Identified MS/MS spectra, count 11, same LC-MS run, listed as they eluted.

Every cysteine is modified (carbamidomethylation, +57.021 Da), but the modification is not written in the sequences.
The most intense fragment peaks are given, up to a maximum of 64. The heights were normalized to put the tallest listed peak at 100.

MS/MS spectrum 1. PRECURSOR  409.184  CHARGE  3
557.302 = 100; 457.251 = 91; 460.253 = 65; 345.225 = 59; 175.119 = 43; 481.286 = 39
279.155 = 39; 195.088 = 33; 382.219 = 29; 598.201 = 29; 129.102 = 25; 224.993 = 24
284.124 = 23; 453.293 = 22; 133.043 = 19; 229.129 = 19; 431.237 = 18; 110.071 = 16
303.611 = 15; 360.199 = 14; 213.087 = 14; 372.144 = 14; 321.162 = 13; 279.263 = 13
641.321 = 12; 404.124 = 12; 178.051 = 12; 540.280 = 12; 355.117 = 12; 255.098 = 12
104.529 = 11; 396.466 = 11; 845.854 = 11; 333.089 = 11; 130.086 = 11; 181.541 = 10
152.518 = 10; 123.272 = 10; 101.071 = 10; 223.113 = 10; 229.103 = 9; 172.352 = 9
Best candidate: GHCQDAPDAVR
Confidence in the match: 0.99
Other candidates: n/a
Formula: C48H76N18O18S
Order not shown by the fragments: G1-H2, Q4-D5, A9-V10
What each peak is:
175.119 → y1
345.225 → y3
460.253 → y4
557.302 → y5
279.155 → y5²⁺
195.088 → b2
355.117 → b3
598.201 → b5
540.280 → y5-NH3
213.087 → internal PD
284.124 → internal DAP
404.124 → internal CQD
101.071 → imm(Q)
110.071 → imm(H)
133.043 → imm(C(cam))

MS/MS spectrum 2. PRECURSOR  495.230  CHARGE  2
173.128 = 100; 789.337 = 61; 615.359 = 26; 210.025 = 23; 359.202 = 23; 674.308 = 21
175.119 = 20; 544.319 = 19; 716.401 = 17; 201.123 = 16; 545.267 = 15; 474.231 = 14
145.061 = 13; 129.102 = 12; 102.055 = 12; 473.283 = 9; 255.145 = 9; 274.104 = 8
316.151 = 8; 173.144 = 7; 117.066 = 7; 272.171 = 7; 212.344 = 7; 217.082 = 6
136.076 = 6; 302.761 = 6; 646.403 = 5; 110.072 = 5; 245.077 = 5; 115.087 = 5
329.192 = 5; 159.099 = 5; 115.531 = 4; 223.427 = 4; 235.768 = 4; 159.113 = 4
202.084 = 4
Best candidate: SLDEADSPR
Confidence in the match: 0.99
Other candidates: n/a
Formula: C39H64N12O18
Order not shown by the fragments: S1-L2
What each peak is:
175.119 → y1
272.171 → y2
359.202 → y3
474.231 → y4
545.267 → y5
674.308 → y6
789.337 → y7
201.123 → b2
316.151 → b3
255.145 → y2-NH3
173.128 → a2
217.082 → internal DE-CO
245.077 → internal DE
102.055 → imm(E)
Probably mixed in: SGETAANIAR/2 at m/z 495.25, with b2 145.061, b3 274.104, y4 473.283, y5 544.319, y6 615.359, y7 716.401

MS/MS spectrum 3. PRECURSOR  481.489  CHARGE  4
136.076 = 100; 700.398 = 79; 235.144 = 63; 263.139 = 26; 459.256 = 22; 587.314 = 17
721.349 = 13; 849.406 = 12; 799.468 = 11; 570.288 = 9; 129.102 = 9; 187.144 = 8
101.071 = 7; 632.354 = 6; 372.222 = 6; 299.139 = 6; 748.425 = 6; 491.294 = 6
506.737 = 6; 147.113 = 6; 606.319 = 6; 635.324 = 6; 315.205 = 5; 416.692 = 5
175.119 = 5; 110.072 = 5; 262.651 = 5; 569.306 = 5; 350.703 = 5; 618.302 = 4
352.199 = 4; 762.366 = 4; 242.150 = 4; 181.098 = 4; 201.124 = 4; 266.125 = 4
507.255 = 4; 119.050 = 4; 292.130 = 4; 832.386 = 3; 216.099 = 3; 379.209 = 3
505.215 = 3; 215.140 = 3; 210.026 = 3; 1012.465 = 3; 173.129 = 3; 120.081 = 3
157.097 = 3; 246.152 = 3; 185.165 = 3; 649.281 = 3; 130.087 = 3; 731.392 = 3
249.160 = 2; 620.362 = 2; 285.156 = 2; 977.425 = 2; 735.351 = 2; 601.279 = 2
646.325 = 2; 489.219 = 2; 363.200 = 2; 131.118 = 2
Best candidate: LQHQQLYYQDDSTRK
Confidence in the match: 0.99
Other candidates: n/a
Formula: C83H127N25O28
Order not shown by the fragments: L1-Q2, L6-Y7, S12-R14
What each peak is:
147.113 → y1
491.294 → y4
246.152 → y4²⁺
606.319 → y5
721.349 → y6
849.406 → y7
1012.465 → y8
506.737 → y8²⁺
242.150 → b2
379.209 → b3
635.324 → b5
129.102 → y1-H2O
130.087 → y1-NH3
832.386 → y7-NH3
416.692 → y7-NH3²⁺
618.302 → b5-NH3
731.392 → b6-NH3
101.071 → imm(Q)
110.072 → imm(H)
136.076 → imm(Y)

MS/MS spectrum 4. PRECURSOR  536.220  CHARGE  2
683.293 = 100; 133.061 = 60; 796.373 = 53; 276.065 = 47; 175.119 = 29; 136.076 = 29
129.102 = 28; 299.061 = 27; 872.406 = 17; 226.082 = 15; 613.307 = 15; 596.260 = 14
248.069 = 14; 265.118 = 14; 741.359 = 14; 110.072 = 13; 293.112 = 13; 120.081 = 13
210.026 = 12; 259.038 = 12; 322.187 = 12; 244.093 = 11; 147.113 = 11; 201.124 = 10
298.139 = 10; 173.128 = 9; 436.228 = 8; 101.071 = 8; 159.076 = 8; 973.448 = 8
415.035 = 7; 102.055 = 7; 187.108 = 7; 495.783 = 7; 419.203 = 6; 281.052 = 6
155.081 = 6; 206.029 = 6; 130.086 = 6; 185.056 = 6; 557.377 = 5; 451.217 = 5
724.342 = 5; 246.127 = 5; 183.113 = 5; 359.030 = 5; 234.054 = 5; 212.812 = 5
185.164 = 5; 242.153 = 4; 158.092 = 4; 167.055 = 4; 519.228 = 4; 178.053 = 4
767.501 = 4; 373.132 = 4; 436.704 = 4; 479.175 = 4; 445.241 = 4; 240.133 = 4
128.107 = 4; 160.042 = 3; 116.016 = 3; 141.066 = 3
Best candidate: DCISCNFR
Confidence in the match: 0.99
Other candidates: n/a
Formula: C42H66N14O15S2
Order not shown by the fragments: D1-C2
What each peak is:
175.119 → y1
322.187 → y2
436.228 → y3
596.260 → y4
683.293 → y5
796.373 → y6
276.065 → b2
158.092 → y1-NH3
419.203 → y3-NH3
248.069 → a2
120.081 → imm(F)

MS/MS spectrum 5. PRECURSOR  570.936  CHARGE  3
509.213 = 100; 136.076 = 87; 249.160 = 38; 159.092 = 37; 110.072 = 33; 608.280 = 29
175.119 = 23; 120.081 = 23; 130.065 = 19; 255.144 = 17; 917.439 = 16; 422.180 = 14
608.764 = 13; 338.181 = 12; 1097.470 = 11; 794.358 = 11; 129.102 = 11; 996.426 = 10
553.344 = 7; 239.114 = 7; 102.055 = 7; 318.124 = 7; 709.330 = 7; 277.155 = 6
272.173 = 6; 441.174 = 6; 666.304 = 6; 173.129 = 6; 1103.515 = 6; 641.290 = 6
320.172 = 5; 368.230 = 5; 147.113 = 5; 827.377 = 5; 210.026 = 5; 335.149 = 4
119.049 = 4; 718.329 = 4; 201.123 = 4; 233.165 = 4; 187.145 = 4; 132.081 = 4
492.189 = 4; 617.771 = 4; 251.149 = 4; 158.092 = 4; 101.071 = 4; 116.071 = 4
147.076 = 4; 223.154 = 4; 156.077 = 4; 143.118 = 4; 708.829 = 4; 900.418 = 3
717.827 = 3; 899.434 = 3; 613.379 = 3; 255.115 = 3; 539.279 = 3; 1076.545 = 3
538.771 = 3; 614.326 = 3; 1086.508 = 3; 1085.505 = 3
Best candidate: YLSLHTSDWVSSCR
Confidence in the match: 0.99
Other candidates: n/a
Formula: C74H111N21O24S
Order not shown by the fragments: Y1-L2, S3-L4, S7-D8
What each peak is:
175.119 → y1
335.149 → y2
422.180 → y3
509.213 → y4
255.115 → y4²⁺
608.280 → y5
794.358 → y6
996.426 → y8
1097.470 → y9
617.771 → y10²⁺
717.827 → y12²⁺
277.155 → b2
614.326 → b5
917.439 → b8
1103.515 → b9
158.092 → y1-NH3
318.124 → y2-NH3
492.189 → y4-NH3
608.764 → y10-H2O²⁺
708.829 → y12-H2O²⁺
899.434 → b8-H2O
1085.505 → b9-H2O
249.160 → a2
173.129 → internal LS-CO
201.123 → internal LS
223.154 → internal LH-CO
239.114 → internal HT
251.149 → internal LH
320.172 → internal SLH-H2O
338.181 → internal SLH
441.174 → internal HTSD
110.072 → imm(H)
136.076 → imm(Y)
159.092 → imm(W)
718.329 → y12²⁺+i
1086.508 → b9-H2O+i

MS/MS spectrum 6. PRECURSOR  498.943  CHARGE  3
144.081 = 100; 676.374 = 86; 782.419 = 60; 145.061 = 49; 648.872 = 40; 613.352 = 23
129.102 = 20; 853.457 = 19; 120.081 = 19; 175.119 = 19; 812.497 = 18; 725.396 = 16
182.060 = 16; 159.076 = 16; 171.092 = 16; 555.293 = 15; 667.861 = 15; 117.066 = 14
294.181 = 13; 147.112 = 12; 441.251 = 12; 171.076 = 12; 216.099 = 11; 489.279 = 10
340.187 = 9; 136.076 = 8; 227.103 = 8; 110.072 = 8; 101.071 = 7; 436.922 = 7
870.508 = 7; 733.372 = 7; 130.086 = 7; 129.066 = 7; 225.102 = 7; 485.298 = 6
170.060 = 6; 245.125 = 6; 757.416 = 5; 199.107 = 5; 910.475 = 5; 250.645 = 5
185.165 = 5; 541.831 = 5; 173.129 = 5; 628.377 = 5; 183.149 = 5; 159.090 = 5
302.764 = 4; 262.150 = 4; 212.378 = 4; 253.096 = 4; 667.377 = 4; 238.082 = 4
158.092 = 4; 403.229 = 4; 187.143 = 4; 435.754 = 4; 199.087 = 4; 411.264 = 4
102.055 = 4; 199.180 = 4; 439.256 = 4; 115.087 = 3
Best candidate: DAPELVLEKPLDR
Confidence in the match: 0.90
Other candidates: n/a
Formula: C66H111N17O22
Order not shown by the fragments: D1-A2, P3-E4, L5-V6, L11-D12
What each peak is:
175.119 → y1
403.229 → y3
250.645 → y4²⁺
628.377 → y5
757.416 → y6
870.508 → y7
435.754 → y7²⁺
541.831 → y9²⁺
436.922 → y11³⁺
158.092 → y1-NH3
159.076 → a2
102.055 → imm(E)

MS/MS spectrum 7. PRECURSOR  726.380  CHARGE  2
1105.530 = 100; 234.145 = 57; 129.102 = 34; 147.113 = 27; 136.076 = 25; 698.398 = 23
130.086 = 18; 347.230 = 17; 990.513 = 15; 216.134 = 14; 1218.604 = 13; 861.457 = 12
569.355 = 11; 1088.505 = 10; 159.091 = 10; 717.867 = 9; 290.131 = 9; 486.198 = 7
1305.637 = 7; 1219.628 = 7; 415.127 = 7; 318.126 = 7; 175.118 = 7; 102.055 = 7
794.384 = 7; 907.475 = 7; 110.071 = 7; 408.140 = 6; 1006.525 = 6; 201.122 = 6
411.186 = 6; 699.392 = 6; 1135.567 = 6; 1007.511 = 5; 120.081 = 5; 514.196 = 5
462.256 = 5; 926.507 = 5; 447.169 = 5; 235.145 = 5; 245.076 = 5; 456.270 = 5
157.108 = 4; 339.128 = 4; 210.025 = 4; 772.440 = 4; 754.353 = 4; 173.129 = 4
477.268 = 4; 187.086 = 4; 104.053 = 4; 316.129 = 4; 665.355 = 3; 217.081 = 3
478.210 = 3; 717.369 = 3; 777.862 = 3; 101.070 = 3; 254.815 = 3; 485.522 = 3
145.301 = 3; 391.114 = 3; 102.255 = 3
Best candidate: RLWLEYEDISK
Confidence in the match: 0.99
Other candidates: n/a
Formula: C67H102N16O20
Order not shown by the fragments: R1-W3
What each peak is:
147.113 → y1
234.145 → y2
347.230 → y3
462.256 → y4
754.353 → y6
456.270 → b3
569.355 → b4
698.398 → b5
861.457 → b6
990.513 → b7
1105.530 → b8
1218.604 → b9
1305.637 → b10
129.102 → y1-H2O
130.086 → y1-NH3
216.134 → y2-H2O
1088.505 → b8-NH3
717.369 → parent-H2O²⁺
717.867 → parent-NH3²⁺
173.129 → internal IS-CO
201.122 → internal IS
217.081 → internal ED-CO
245.076 → internal ED
408.140 → internal YED
102.055 → imm(E)
136.076 → imm(Y)
159.091 → imm(W)

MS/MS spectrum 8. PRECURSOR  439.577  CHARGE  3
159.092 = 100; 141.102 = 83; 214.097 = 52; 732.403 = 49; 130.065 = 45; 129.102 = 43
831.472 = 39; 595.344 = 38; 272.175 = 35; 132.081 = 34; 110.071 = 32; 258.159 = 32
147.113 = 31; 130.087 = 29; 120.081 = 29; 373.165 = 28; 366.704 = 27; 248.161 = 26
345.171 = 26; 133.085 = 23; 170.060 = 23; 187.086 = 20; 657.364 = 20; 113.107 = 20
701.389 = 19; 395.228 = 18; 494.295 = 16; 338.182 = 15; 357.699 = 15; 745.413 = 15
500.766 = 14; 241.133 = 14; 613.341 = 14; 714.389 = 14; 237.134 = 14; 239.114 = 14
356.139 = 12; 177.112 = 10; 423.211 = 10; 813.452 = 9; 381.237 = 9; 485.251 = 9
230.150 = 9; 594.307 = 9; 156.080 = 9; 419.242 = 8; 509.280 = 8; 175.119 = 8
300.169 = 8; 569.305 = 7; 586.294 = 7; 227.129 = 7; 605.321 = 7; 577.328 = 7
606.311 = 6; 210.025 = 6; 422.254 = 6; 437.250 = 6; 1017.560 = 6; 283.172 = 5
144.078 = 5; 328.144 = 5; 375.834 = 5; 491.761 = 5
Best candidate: IWWVHTVFTK
Confidence in the match: 0.99
Other candidates: n/a
Formula: C67H93N15O13
Order not shown by the fragments: I1-W2
What each peak is:
147.113 → y1
248.161 → y2
395.228 → y3
494.295 → y4
595.344 → y5
732.403 → y6
366.704 → y6²⁺
831.472 → y7
1017.560 → y8
509.280 → y8²⁺
300.169 → b2
129.102 → y1-H2O
130.087 → y1-NH3
230.150 → y2-H2O
577.328 → y5-H2O
714.389 → y6-H2O
357.699 → y6-H2O²⁺
813.452 → y7-H2O
500.766 → y8-NH3²⁺
272.175 → a2
237.134 → internal VH
239.114 → internal HT
338.182 → internal VHT
345.171 → internal WW-CO
373.165 → internal WW
423.211 → internal WVH
437.250 → internal VHTV
485.251 → internal HTVF
110.071 → imm(H)
120.081 → imm(F)
159.092 → imm(W)

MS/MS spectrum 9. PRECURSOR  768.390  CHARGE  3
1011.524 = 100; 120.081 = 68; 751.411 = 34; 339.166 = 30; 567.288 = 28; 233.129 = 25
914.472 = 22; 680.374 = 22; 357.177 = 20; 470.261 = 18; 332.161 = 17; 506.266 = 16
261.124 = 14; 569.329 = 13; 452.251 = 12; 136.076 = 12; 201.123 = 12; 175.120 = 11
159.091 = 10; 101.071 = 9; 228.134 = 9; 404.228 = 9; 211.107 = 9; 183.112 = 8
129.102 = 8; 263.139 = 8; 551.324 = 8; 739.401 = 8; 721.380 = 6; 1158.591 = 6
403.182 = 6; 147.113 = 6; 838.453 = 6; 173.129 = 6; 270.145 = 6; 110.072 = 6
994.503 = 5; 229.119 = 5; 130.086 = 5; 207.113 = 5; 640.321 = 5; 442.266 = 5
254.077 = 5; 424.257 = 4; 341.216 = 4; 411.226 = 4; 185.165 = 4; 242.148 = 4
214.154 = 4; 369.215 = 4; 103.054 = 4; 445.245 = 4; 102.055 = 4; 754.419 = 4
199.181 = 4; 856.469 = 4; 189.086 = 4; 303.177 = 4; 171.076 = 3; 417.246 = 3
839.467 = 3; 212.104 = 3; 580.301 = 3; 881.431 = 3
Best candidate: EVQIVSTVDSSFPYAIYTQR
Confidence in the match: 0.99
Other candidates: n/a
Formula: C104H159N25O34
Order not shown by the fragments: E1-V2, S6-V8, D9-S11
What each peak is:
175.120 → y1
303.177 → y2
404.228 → y3
567.288 → y4
680.374 → y5
751.411 → y6
914.472 → y7
1011.524 → y8
506.266 → y8²⁺
1158.591 → y9
229.119 → b2
357.177 → b3
470.261 → b4
569.329 → b5
856.469 → b8
994.503 → y8-NH3
211.107 → b2-H2O
339.166 → b3-H2O
452.251 → b4-H2O
551.324 → b5-H2O
739.401 → b7-H2O
102.055 → a1
201.123 → a2
442.266 → a4
171.076 → internal ST-H2O
189.086 → internal ST
214.154 → internal QI-CO
228.134 → internal VQ
233.129 → internal PY-CO
242.148 → internal QI
261.124 → internal PY
332.161 → internal SFP
341.216 → internal VQI
403.182 → internal STVD
445.245 → internal PYAI
101.071 → imm(Q)
120.081 → imm(F)
136.076 → imm(Y)

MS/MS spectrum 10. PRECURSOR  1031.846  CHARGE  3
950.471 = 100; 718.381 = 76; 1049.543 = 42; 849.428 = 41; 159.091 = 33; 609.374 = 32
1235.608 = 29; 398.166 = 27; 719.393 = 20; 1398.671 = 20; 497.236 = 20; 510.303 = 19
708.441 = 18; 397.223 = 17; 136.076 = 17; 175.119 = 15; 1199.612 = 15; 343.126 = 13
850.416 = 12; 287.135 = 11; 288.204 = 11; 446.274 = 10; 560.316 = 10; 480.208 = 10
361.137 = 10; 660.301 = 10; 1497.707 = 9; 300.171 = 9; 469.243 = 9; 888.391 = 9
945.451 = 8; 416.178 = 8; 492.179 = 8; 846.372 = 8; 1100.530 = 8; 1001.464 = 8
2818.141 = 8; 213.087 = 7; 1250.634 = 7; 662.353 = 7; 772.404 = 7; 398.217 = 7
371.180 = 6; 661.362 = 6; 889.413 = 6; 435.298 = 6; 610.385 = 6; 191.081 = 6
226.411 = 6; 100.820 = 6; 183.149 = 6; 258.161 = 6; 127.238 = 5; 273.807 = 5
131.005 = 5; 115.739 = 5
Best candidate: DSTGMPLWLVVPDGQVYWVTMGTNSALR
Confidence in the match: 0.99
Other candidates: n/a
Formula: C139H213N35O41S2
Order not shown by the fragments: D1-G4, P6-W8, P12-V16, S25-A26
What each peak is:
175.119 → y1
288.204 → y2
446.274 → y4
560.316 → y5
661.362 → y6
718.381 → y7
849.428 → y8
950.471 → y9
1049.543 → y10
1235.608 → y11
1398.671 → y12
361.137 → b4
492.179 → b5
888.391 → b8
1001.464 → b9
1100.530 → b10
1199.612 → b11
343.126 → b4-H2O
213.087 → internal PD
300.171 → internal LW
397.223 → internal PLW
398.166 → internal PDGQ
497.236 → internal PDGQV
510.303 → internal PLWL
609.374 → internal PLWLV
660.301 → internal PDGQVY
708.441 → internal PLWLVV
136.076 → imm(Y)
159.091 → imm(W)

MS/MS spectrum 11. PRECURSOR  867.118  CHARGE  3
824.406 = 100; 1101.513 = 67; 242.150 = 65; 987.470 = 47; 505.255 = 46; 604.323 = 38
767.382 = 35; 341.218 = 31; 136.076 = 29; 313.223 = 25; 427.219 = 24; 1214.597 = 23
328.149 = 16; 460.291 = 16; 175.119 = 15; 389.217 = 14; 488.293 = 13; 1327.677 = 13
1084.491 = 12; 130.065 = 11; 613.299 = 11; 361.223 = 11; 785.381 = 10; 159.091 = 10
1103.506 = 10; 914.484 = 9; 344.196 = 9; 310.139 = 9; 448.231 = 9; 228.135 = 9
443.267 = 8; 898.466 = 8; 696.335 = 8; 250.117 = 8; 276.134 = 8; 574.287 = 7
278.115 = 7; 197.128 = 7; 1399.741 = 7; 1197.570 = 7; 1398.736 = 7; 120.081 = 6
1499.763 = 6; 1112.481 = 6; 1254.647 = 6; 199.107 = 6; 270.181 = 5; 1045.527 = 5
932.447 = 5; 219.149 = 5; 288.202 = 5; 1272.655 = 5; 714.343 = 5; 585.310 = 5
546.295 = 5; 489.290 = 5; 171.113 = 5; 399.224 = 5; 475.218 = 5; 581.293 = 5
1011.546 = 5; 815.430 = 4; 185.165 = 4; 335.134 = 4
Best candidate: AGLVFPTEVWTALLNYGYVGCIR
Confidence in the match: 0.99
Other candidates: n/a
Formula: C122H183N29O32S
Order not shown by the fragments: A1-L3, F5-E8, V9-W10, T11-A12
What each peak is:
175.119 → y1
288.202 → y2
448.231 → y3
505.255 → y4
604.323 → y5
767.382 → y6
824.406 → y7
987.470 → y8
1101.513 → y9
1214.597 → y10
1327.677 → y11
1499.763 → y13
242.150 → b3
341.218 → b4
815.430 → b8
1272.655 → b12
1084.491 → y9-NH3
1197.570 → y10-NH3
1254.647 → b12-H2O
313.223 → a4
171.113 → internal GL
199.107 → internal PT
228.135 → internal LN
250.117 → internal NY-CO
270.181 → internal GLV
278.115 → internal NY
310.139 → internal PTE-H2O
328.149 → internal PTE
335.134 → internal NYG
344.196 → internal VFP
427.219 → internal PTEV
475.218 → internal FPTE
613.299 → internal PTEVW
714.343 → internal PTEVWT
120.081 → imm(F)
136.076 → imm(Y)
159.091 → imm(W)

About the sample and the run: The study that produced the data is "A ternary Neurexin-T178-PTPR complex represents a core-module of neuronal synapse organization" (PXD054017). Organisms in this study: Mus musculus and Rattus norvegicus. enzyme=trypsin.